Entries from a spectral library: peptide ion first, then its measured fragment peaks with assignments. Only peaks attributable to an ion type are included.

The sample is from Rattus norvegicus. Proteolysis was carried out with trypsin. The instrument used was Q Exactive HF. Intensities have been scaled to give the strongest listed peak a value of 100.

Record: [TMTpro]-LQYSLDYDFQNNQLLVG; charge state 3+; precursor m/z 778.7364
{"mz": 120.0808, "i": 41} immonium F
{"mz": 136.0757, "i": 86} immonium Y
{"mz": 173.1285, "i": 6} int. SL-CO
{"mz": 175.1078, "i": 31} y(2)
{"mz": 185.1649, "i": 11} int. LV-CO
{"mz": 201.1235, "i": 8} int. SL
{"mz": 213.1599, "i": 8} int. LV
{"mz": 227.1758, "i": 3} int. LL
{"mz": 229.0933, "i": 5} int. NN
{"mz": 229.1184, "i": 6} int. LD
{"mz": 233.0923, "i": 6} int. YS-H2O
{"mz": 242.1499, "i": 4} int. QL
{"mz": 243.1087, "i": 10} int. QN
{"mz": 251.1028, "i": 12} int. YS
{"mz": 276.1344, "i": 8} int. FQ
{"mz": 279.0977, "i": 11} int. DY
{"mz": 305.2145, "i": 12} whole tag
{"mz": 316.1503, "i": 9} int. SLD
{"mz": 356.1927, "i": 4} int. NQL
{"mz": 357.1519, "i": 14} int. QNN
{"mz": 390.3036, "i": 7} a(1)
{"mz": 391.1618, "i": 3} int. DFQ
{"mz": 394.1250, "i": 9} int. DYD
{"mz": 418.2986, "i": 42} b(1)
{"mz": 470.2360, "i": 8} int. NNQL
{"mz": 479.2146, "i": 5} int. YSLD
{"mz": 485.2108, "i": 5} int. QNNQ
{"mz": 504.2203, "i": 3} int. FQNN
{"mz": 507.2091, "i": 3} int. LDYD
{"mz": 518.3624, "i": 3} a(2)
{"mz": 546.3585, "i": 100} b(2)
{"mz": 681.4261, "i": 10} a(3)
{"mz": 709.4207, "i": 57} b(3)
{"mz": 768.4586, "i": 5} a(4)
{"mz": 796.4525, "i": 69} b(4)
{"mz": 881.5479, "i": 4} a(5)
{"mz": 891.5256, "i": 16} b(5)-H2O
{"mz": 909.5364, "i": 24} b(5)
{"mz": 1007.5408, "i": 2} b(6)-NH3
{"mz": 1024.5640, "i": 83} b(6)
{"mz": 1187.6271, "i": 16} b(7)
{"mz": 1284.6425, "i": 11} b(8)-H2O
{"mz": 1302.6553, "i": 50} b(8)
{"mz": 1421.7266, "i": 4} a(9)
{"mz": 1449.7238, "i": 15} b(9)
{"mz": 1559.7706, "i": 2} b(10)-H2O
{"mz": 1577.7830, "i": 9} b(10)
{"mz": 1691.8228, "i": 5} b(11)
{"mz": 1787.8450, "i": 5} b(12)-H2O
{"mz": 1805.8628, "i": 4} b(12)
{"mz": 1915.9010, "i": 7} b(13)-H2O
{"mz": 1933.9257, "i": 9} b(13)
Probability: 99%

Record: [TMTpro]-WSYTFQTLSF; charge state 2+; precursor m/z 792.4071
{"mz": 120.0807, "i": 67} immonium F
{"mz": 136.0757, "i": 10} immonium Y
{"mz": 159.0917, "i": 2} immonium W
{"mz": 166.0862, "i": 9} y(1)
{"mz": 173.1284, "i": 2} int. LS-CO
{"mz": 187.1440, "i": 9} int. TL-CO
{"mz": 197.1284, "i": 1} int. TL-H2O
{"mz": 201.1233, "i": 5} int. LS
{"mz": 202.1186, "i": 1} int. QT-CO
{"mz": 212.1029, "i": 16} int. QT-H2O
{"mz": 215.1389, "i": 4} int. TL
{"mz": 221.1284, "i": 4} int. TF-CO
{"mz": 230.1135, "i": 4} int. QT
{"mz": 235.1077, "i": 2} y(2)-H2O
{"mz": 249.1234, "i": 3} int. TF
{"mz": 253.1184, "i": 15} y(2)
{"mz": 276.1344, "i": 10} int. FQ
{"mz": 302.1712, "i": 3} int. TLS
{"mz": 305.2145, "i": 4} whole tag
{"mz": 348.1911, "i": 1} y(3)-H2O
{"mz": 359.1714, "i": 12} int. TFQ-H2O
{"mz": 377.1820, "i": 4} int. TFQ
{"mz": 463.2989, "i": 4} a(1)
{"mz": 491.2939, "i": 18} b(1)
{"mz": 560.3156, "i": 5} b(2)-H2O
{"mz": 578.3260, "i": 24} b(2)
{"mz": 713.3948, "i": 10} a(3)
{"mz": 723.3785, "i": 11} b(3)-H2O
{"mz": 741.3893, "i": 47} b(3)
{"mz": 814.4420, "i": 8} a(4)
{"mz": 824.4262, "i": 59} b(4)-H2O
{"mz": 842.4364, "i": 100} b(4)
{"mz": 961.5105, "i": 6} a(5)
{"mz": 962.5132, "i": 7} a(5) iso1
{"mz": 971.4948, "i": 7} b(5)-H2O
{"mz": 989.5054, "i": 18} b(5)
{"mz": 1089.5690, "i": 4} a(6)
{"mz": 1099.5511, "i": 2} b(6)-H2O
{"mz": 1117.5640, "i": 17} b(6)
{"mz": 1190.6167, "i": 1} a(7)
{"mz": 1200.6003, "i": 27} b(7)-H2O
{"mz": 1218.6115, "i": 5} b(7)
Probability: 99%